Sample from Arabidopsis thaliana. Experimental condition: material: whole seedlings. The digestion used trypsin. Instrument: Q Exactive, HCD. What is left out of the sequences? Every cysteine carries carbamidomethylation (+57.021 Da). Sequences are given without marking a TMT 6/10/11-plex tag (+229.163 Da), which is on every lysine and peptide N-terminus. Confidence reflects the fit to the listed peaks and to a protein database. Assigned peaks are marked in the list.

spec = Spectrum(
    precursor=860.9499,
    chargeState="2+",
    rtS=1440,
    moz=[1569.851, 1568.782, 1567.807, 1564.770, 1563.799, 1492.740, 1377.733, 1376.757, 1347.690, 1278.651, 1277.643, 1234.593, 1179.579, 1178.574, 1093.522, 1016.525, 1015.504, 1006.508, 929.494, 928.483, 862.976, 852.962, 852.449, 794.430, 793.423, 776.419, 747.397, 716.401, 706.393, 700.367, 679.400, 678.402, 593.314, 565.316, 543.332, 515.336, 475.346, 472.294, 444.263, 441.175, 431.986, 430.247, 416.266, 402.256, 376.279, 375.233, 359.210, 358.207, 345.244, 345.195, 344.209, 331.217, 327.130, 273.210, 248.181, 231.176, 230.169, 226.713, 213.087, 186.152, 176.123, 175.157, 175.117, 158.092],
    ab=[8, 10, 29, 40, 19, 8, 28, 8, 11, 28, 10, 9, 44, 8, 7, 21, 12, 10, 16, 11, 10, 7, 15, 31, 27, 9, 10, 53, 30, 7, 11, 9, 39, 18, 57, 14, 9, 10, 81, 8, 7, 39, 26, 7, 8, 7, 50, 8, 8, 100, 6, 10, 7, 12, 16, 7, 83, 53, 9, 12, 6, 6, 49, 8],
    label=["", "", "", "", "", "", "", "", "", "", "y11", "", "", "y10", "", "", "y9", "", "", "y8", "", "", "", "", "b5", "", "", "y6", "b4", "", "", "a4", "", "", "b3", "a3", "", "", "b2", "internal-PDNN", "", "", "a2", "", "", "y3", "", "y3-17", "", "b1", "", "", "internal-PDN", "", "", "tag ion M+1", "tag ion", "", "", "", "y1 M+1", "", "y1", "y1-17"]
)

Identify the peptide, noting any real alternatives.
DVVYSPDNNLSLR
How sure: 99%

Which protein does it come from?
Probable carboxylesterase 13 (CXE13, Q9SMM9), residues 44 to 56 (shared; other genes: 1).

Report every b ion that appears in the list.
b1, b2, b3, b4 and b5.